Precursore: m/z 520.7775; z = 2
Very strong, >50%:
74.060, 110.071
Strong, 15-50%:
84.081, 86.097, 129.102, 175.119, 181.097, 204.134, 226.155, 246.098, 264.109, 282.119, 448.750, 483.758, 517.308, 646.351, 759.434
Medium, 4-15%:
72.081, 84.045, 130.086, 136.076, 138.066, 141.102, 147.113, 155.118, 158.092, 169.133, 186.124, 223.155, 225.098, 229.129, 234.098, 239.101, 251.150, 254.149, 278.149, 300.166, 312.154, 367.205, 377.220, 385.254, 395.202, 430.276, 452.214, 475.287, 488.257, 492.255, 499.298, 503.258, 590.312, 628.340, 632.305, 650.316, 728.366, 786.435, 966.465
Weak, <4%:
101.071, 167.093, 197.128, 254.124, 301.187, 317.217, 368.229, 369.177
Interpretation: GSHLESLAAR (99%)
PTMs: none
Formula: C43H73N15O15
Monoisotopic mass: 1039.5411 Da
Error: -0.6 ppm
Share of listed intensity explained: 48%
Bond coverage: 6 of 9
Species: Escherichia coli
Precursor neutral mass: 1039.540 Da
Order taken from the database: G1-S2, L7-A9
Assignments: 110.071: imm. H; 646.351: y6; 86.097: imm. L/I; 282.119: b3; 759.434: y7; 175.119: y1; 517.308: y5; 448.750: y8 2+; 264.109: b3-H2O; 223.155: int. HL-CO; 499.298: y5-H2O; 251.150: int. HL; 158.092: y1-NH3; 225.098: int. SH; 395.202: b4; 84.045: imm. E-H2O; 367.205: a4; 229.129: y2-NH3; 300.166: y3-NH3; 430.276: y4; 628.340: y6-H2O; 254.124: a3

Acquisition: Sample source (organism): Escherichia coli. Cleavage enzyme: trypsin. Measured on Q Exactive (HCD).